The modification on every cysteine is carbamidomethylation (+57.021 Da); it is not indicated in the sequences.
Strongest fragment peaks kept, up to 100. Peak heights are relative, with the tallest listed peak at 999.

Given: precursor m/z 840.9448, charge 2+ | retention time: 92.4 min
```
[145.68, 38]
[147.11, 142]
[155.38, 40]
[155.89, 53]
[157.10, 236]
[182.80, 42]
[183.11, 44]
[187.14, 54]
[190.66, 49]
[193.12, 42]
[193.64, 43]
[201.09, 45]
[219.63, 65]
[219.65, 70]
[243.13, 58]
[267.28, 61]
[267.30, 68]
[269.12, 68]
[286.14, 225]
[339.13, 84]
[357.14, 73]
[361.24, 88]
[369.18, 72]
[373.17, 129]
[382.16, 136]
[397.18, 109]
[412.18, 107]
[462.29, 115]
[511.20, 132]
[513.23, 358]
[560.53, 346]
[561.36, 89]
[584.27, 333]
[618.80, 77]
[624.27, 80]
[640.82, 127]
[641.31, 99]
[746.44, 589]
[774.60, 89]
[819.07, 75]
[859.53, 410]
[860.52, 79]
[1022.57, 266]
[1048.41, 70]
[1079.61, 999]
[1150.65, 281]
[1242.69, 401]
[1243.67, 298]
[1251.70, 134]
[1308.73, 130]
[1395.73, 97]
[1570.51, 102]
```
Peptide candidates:
1. (carb)-IESGTAGYLGQVTTIK (confident, 99%)
Elemental formula: C73H121N19O26
Monoisotopic mass: 1679.8730 Da
Precursor mass error: +1.2 ppm
Share of listed intensity explained: 54%
Cleavages seen: 12 of 15
Protein's organism: Homo sapiens
Neutral mass: 1679.875 Da
Fragment matches: [(1079.61, "y10"), (746.44, "y7"), (859.53, "y8"), (513.23, "b5-H2O"), (584.27, "b6-H2O"), (1150.65, "y11"), (157.10, "b1"), (286.14, "b2"), (147.11, "y1"), (1251.70, "y12"), (1308.73, "y13"), (373.17, "b3"), (462.29, "y4"), (412.18, "b4-H2O"), (561.36, "y5"), (361.24, "y3")]

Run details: The sample comes from Homo sapiens. The sample: strain: NB4; material: cells; medium: RPMI-1640; method: label-free nanoLC-MS/MS, Q Exactive, Top10 HCD. Acquired with HCD fragmentation.